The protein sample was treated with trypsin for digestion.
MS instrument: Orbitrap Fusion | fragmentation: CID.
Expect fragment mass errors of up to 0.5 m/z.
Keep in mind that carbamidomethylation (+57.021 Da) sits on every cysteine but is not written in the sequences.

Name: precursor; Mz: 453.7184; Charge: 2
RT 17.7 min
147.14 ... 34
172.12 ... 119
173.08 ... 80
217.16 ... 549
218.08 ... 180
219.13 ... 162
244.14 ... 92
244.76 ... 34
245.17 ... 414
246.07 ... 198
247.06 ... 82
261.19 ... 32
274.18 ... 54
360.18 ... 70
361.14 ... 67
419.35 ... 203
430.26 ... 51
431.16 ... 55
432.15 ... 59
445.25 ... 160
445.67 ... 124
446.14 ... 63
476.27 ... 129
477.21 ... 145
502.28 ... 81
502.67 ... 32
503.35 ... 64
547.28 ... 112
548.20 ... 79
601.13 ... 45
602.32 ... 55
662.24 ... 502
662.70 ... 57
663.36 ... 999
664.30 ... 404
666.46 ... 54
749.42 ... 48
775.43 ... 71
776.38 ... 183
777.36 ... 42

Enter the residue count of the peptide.
It contains 10 residues.

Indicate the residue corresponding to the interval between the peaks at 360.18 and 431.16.
The distance between the peaks is 70.98, which fits the residue mass of alanine (A), 71.04.

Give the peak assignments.
| m/z | ion |
|---|---|
| 147.14 | y1 +K |
| 419.35 | y5 |
| 476.27 | y6 +G |
| 547.28 | y7 +A |
| 274.18 | y7^2 |
| 662.24 | y8 +D |
| 775.43 | y9 +L |
| 245.17 | b2 +ML |
| 360.18 | b3 +D |
| 431.16 | b4 +A |
| 602.32 | b7 +GGG |
| 217.16 | a2 |

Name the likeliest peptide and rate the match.
MLDAGGGTGK (confidence 99%)

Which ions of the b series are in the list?
b2, b3, b4 and b7.

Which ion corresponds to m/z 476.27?
It is y6 at m/z 476.27: the last 6 residues (GGGTGK), charge 1+.

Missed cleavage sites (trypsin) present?
No, none.